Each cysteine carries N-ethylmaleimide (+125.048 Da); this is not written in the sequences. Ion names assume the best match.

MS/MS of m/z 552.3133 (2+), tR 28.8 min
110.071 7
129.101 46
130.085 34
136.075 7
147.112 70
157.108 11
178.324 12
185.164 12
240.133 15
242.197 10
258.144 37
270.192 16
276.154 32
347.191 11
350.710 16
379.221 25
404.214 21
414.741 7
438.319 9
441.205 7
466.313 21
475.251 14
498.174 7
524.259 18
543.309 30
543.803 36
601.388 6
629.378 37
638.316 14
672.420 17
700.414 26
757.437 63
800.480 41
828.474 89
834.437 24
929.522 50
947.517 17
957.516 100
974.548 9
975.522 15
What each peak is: y1 +K 147.11 | y2 +E 276.15 | y3 +A 347.19 | y4 +G 404.21 | y5 +A 475.25 | y6 +Y 638.32 | y8 +PV 834.44 | y9 +I 947.52 | b2 +RI 270.19 | b4 +PV 466.31 | b5 +Y 629.38 | b6 +A 700.41 | b6^2 350.71 | b7 +G 757.44 | b7^2 379.22 | b8 +A 828.47 | b8^2 414.74 | b9 +E 957.52 | y1-18 129.10 | y1-17 130.09 | y2-18 258.14 | a2 242.20 | a4 438.32 | a6 672.42 | a8 800.48 | a9 929.52 | parent-18^2 543.31 | parent-17^2 543.80 | immonium Y 136.08
Suggested sequence: RIPVYAGAEK
Reliability: firm
Competing matches: none close
Modified residues: none
Formula: C50H82N14O14
Error: -1.3 ppm
Backbone bonds with an ion: 8 of 9
Precursor neutral mass: 1102.612 Da
Residues the ladder does not order: P3-V4

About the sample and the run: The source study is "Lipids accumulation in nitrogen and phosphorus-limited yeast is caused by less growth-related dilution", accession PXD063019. Species listed for the study: Yarrowia lipolytica and Rhodotorula toruloides. Sample details: strain: IFO0880; material: cells; method: label-free data-dependent acquisition, Orbitrap Fusion Lumos. The digestion used trypsin. Fragmentation used: HCD.